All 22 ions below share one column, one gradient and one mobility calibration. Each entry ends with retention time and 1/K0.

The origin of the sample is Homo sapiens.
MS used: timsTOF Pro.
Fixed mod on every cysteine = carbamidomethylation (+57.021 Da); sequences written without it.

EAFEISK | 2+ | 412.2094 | 31.7 min | 0.805
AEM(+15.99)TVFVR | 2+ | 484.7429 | 31.8 min | 0.805
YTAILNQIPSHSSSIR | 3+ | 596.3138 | 49.2 min | 0.850
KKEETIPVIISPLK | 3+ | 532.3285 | 52.8 min | 0.870
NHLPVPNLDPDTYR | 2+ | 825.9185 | 56.0 min | 1.043
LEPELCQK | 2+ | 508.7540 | 29.9 min | 0.822
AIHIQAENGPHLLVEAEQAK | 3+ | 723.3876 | 51.7 min | 0.987
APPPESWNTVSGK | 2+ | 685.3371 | 47.8 min | 0.971
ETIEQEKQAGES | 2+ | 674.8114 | 18.8 min | 0.925
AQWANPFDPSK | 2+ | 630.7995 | 57.0 min | 0.920
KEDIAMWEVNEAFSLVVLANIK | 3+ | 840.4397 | 107.2 min | 0.957
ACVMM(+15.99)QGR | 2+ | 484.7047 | 15.1 min | 0.801
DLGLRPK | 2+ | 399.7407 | 23.6 min | 0.773
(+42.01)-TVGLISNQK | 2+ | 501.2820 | 38.5 min | 0.852
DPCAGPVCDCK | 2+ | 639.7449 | 24.2 min | 0.895
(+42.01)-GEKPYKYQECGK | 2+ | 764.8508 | 52.9 min | 1.022
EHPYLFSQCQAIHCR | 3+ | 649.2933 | 38.7 min | 0.899
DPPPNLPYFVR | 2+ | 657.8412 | 68.1 min | 0.933
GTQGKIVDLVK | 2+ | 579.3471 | 35.0 min | 0.930
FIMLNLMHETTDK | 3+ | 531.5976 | 67.3 min | 0.825
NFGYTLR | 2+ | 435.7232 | 40.2 min | 0.804
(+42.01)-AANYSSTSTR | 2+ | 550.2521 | 25.4 min | 0.880